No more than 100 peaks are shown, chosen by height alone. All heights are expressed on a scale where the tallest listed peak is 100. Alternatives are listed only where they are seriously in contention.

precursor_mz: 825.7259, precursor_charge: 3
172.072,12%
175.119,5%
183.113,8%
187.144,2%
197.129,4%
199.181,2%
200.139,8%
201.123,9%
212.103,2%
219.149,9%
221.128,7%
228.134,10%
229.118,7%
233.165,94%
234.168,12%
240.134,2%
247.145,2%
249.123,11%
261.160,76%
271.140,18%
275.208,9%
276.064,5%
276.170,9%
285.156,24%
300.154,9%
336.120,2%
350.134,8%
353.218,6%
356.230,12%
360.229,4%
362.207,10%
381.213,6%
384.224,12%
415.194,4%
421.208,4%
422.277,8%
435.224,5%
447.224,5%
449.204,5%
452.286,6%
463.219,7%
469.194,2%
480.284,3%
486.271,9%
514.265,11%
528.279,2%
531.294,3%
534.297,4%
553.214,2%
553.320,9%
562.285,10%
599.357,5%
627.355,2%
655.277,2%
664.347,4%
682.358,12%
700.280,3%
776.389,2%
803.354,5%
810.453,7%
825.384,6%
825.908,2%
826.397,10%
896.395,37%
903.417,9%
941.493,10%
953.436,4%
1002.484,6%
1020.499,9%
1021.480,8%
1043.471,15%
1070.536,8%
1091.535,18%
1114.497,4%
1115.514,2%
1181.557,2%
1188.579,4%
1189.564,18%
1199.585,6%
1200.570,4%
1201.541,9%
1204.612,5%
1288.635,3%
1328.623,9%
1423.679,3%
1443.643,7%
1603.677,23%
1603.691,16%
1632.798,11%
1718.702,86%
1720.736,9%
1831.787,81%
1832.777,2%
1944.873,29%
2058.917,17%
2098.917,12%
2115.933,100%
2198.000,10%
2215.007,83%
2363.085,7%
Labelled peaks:
y2 +KK	275.21
y3 +F	422.28
y4 +M	553.32
y5 +E	682.36
y6 +K	810.45
y7 +M	941.49
y8 +E	1070.54
y9 +E	1199.59
y10 +E	1328.62
y11 +D	1443.64
y12 +C[Carbamidomethyl]	1603.68
y13 +D	1718.70
y14 +I	1831.79
y15 +L	1944.87
y16 +N	2058.92
y17 +G	2115.93
y18 +V	2215.01
b2 +LF	261.16
b3 +V	360.23
b5 +GN	531.29
y5-18	664.35
y17-17	2098.92
y18-17	2198.00
b5-17	514.27
b6-17	627.36
a2	233.17
int. GN	172.07
int. NL-28	200.14
int. ID-28	201.12
int. FV-28	219.15
int. NL	228.13
int. ID	229.12
int. FV	247.15
int. VGN	271.14
int. DC[Carbamidomethyl]	276.06
int. FK	276.17
int. GNL	285.16
int. VGNL	384.22
a2 isotope	234.17
y14 isotope	1832.78
Best match: LFVGNLIDC[Carbamidomethyl]DEEEMKEMFKK
Confidence in the match: confident
Other contenders: none close
Modified residues: carbamidomethylation on C9 | Formula: C108H171N25O35S3 | Share of listed intensity explained: 68% | Neutral mass: 2474.156 Da | Order not shown by the fragments: L1-F2

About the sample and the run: Sampled organism(s): Nematostella vectensis. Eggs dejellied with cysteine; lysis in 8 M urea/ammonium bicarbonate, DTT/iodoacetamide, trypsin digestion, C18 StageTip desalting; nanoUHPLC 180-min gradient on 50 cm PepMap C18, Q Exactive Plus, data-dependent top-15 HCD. The protease used was trypsin. Fragments with a clear isotope pattern were recalculated as singly charged ions.